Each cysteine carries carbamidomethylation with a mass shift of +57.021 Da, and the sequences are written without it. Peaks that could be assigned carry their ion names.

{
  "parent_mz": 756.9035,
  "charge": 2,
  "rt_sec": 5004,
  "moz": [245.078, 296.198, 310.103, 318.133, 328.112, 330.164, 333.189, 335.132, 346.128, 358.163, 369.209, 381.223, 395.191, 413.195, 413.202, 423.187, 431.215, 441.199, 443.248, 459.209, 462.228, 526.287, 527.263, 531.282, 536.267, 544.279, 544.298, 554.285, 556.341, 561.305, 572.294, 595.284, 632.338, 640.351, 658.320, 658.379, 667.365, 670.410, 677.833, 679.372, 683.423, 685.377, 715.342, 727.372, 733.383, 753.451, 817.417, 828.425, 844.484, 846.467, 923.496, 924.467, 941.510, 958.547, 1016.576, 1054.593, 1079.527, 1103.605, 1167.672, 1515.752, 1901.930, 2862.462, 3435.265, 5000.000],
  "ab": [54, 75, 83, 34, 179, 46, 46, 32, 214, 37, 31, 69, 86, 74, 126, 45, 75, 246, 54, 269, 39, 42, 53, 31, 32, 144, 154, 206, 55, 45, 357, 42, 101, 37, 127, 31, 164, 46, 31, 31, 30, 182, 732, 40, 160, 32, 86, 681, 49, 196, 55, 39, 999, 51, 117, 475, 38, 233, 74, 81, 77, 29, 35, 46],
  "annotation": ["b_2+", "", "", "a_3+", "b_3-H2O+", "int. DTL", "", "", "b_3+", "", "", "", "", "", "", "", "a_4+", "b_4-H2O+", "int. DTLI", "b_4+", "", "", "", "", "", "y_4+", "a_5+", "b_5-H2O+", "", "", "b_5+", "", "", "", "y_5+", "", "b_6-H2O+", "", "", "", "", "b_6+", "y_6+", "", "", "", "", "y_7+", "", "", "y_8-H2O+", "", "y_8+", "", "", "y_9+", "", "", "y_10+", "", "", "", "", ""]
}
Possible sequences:
  EDTLILIGNYFSK | 50%
  EDTLLLIGNYFSK | 50%
These differ only by I and L, which have the same mass.
Measured neutral mass: 1511.792 Da

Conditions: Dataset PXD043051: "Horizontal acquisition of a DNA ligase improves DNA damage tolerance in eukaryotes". Sample from Adineta vaga. The sample: material: whole animal soluble protein extract. Proteolysis: trypsin. The spectra were recorded on timsTOF Pro.